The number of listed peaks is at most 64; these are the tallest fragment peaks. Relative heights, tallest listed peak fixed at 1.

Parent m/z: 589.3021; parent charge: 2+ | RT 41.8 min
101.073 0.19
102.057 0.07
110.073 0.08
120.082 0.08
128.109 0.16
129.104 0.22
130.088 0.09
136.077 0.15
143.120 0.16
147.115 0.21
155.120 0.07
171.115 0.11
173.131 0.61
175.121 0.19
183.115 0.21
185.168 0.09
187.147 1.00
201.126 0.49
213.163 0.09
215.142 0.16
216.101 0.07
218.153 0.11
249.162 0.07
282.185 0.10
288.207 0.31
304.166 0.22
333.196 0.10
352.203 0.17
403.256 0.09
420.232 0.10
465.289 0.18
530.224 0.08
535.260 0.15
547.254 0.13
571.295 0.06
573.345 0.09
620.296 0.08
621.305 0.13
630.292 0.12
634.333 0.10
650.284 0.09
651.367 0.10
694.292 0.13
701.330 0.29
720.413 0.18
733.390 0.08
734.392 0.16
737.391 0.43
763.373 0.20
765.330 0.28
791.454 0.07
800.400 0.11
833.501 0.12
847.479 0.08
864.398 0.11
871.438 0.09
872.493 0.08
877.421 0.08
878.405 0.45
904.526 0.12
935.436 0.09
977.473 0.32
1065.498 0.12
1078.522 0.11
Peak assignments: 147.115 -> y1 +K, 420.232 -> y4 +AAM, 535.260 -> y5 +N(+0.98), 634.333 -> y6 +V, 763.373 -> y7 +E, 878.405 -> y8 +D, 977.473 -> y9 +V, 1078.522 -> y10 +T, 201.126 -> b2 +VT, 129.104 -> y1-H2O, 130.088 -> y1-NH3, 183.115 -> b2-H2O, 282.185 -> b3-H2O, 173.131 -> a2, 102.057 -> imm(E)
First choice: VTVDEVN(+0.98)AAMK, 98%
PTMs: deamidation on N7 | Formula: C49H84N12O19S | Theoretical neutral mass: 1176.5696 Da | Matched intensity: 32% | Bonds covered: 8 of 10 | Residues whose order the peaks leave open: A8-M10

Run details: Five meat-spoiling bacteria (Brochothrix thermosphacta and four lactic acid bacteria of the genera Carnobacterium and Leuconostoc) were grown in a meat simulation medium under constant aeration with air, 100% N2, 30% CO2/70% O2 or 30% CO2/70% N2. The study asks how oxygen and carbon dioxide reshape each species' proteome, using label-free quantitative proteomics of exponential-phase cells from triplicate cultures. Sample conditions: material: bacterial cells; medium: meat simulation medium; time: exponential growth phase. Protease used: trypsin. Instrument and fragmentation method: Q Exactive HF-X, HCD.